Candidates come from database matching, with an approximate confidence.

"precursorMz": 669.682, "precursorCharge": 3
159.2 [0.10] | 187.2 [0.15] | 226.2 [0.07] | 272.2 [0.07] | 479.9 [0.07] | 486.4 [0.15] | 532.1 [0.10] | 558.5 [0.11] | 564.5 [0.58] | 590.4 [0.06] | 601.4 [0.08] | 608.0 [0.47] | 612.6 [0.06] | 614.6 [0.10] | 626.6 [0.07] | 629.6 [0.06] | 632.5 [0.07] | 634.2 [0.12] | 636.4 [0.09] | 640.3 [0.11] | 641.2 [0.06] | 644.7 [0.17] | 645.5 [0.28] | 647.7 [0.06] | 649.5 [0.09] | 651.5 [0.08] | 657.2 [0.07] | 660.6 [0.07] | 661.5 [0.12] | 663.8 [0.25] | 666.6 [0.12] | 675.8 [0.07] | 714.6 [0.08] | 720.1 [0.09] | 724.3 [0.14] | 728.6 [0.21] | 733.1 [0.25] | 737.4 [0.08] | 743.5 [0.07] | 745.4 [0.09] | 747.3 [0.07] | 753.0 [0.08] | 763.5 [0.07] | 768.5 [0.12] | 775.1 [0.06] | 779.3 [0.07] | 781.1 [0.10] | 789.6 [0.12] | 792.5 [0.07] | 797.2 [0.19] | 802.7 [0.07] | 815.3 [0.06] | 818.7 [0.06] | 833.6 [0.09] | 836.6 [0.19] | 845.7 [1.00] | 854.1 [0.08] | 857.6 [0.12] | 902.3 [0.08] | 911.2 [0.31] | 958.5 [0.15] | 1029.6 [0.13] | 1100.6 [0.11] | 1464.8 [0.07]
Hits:
1) SVMPKNSYAATENKTLPR	0.99
Mods: none
Molecular formula: C86H143N25O28S
Calculated mass: 2006.0255 Da
Explained intensity: 52%
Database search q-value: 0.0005
Protein: BAR/IMD domain-containing adapter protein 2 (BAIAP2, A0ABM5FN34)
Taxon: Pogona vitticeps
Explained peaks:
845.7 y15++
608.0 y16+++
911.2 y16++
733.1 y13++
663.8 prec-H2O+++
728.6 y6
836.6 y15-H2O++
797.2 y14++
187.2 b2
958.5 y8
486.4 y4
1029.6 y9
857.6 y7
640.3 b12++ or b6-NH3
1100.6 y10
159.2 a2
614.6 y5
532.1 y14+++
479.9 y8++
272.2 y2
675.8 y12++
1464.8 y13
632.5 y11++

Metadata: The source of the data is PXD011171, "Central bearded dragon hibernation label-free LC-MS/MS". Sample origin: Pogona vitticeps. The peptides come from proteins digested with trypsin. Spectra were acquired on Orbitrap Fusion Lumos. The fragment scans are low resolution (about ±0.5 m/z).